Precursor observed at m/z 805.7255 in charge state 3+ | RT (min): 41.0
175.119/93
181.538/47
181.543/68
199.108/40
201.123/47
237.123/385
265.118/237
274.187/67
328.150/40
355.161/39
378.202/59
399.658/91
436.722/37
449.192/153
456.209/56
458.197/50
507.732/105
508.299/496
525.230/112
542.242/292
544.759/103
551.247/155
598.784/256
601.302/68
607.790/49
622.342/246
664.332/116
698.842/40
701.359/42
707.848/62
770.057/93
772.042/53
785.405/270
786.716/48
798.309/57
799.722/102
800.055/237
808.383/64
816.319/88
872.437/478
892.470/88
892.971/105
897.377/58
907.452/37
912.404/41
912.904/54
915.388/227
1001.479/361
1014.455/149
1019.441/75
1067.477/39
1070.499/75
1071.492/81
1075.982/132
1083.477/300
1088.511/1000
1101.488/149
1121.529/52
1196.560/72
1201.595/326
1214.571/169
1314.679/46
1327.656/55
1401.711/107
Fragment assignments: 175.12: y1+, 274.19: y2+, 508.30: y4+, 622.34: y5+, 785.41: y6+, 872.44: y7+, 436.72: y7++, 1001.48: y8+, 1088.51: y9+, 544.76: y9++, 1201.60: y10+, 601.30: y10++, 1314.68: y11+, 1401.71: y12+, 701.36: y12++, 772.04: y20+++, 199.11: b2+, 328.15: b3+, 456.21: b4+, 816.32: b7+, 915.39: b8+, 1014.46: b9+, 1101.49: b10+, 1214.57: b11+, 1327.66: b12+, 1071.49: b19++, 1070.50: y9-H2O+, 798.31: b7-H2O+, 897.38: b8-H2O+, 1083.48: b10-H2O+, 1196.56: b11-H2O+, 799.72: p-H2O+++, 800.06: p-NH3+++, 201.12: int. SL, 355.16: int. PEQ
Assignment: TPEQC[Carbamidomethyl]P[Oxidation]SVVSLLSESYNPHVR
Confidence: tentative
Alternatives: PTEQC[Carbamidomethyl]P[Oxidation]SVVSLLSESYNPHVR, doubtful
The order of two neighbouring residues is in doubt.

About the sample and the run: Source organism: Homo sapiens. Experimental condition: treatment: in situ SDA crosslinking with UV; fraction: SEC fraction 7. The protein sample was treated with trypsin for digestion. These spectra were measured on Orbitrap Eclipse.